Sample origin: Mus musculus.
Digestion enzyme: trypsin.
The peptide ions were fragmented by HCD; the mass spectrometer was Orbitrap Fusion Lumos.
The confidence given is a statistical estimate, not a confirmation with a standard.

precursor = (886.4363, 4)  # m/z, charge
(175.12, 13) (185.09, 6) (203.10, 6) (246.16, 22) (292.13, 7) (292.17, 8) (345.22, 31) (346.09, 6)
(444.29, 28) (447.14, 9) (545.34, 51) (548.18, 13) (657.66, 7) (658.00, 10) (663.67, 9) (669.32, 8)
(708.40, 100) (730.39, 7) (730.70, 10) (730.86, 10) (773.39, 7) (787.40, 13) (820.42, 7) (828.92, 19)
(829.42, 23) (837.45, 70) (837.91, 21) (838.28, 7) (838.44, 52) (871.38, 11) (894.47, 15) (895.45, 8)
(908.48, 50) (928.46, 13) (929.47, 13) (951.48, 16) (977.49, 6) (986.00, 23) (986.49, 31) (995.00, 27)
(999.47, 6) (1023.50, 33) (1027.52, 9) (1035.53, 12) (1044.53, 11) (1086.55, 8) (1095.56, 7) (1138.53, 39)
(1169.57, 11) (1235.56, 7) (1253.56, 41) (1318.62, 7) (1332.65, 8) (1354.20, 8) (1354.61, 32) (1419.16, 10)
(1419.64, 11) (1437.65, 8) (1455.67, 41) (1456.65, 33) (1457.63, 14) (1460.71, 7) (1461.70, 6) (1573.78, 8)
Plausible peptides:
1. KYTFESDKGLYQLTINSVTTDDDAEYTVVAR, 0.99
Modifications: none
Molecular formula: C156H240N38O56
Theoretical neutral mass: 3541.7100 Da
From protein: Titin (Ttn, A2ASS6)
Protein positions: 33526-33556
Species: Mus musculus
Neutral mass: 3541.716 Da
Stretches of unproven order: K1-Y2, T3-E5, S6-D7, G9-L10
Marked peaks:
- 708.40: y6
- 837.45: y7
- 545.34: y5
- 908.48: y8
- 1253.56: y11
- 1455.67: y13
- 1138.53: y10
- 1023.50: y9
- 1354.61: y12
- 986.49: b17-NH3^2
- 345.22: y3
- 444.29: y4
- 995.00: b17^2
- 986.00: b17-H2O^2
- 829.42: b14-NH3^2
- 246.16: y2
- 837.91: b14^2
- 828.92: b14-H2O^2
- 951.48: b16^2
- 894.47: b15^2
- 175.12: y1
- 787.40: b13^2
- 1035.53: b18-H2O^2
- 871.38: b7
- 1044.53: b18^2
- 1169.57: b10
- 730.86: b12^2
- 447.14: int. TDDD
- 663.67: b17^3
- 669.32: b5
- 1573.78: b13
- 1086.55: b19-NH3^2
- 1332.65: b11
- 1437.65: y13-H2O
- 292.17: b2
- 292.13: int. YQ
- 730.39: b19^3
- 820.42: y7-NH3
- 1460.71: b12
- 1235.56: y11-H2O
- 346.09: int. DDD
- 185.09: int. TT-H2O
- 203.10: int. TT
- 999.47: b8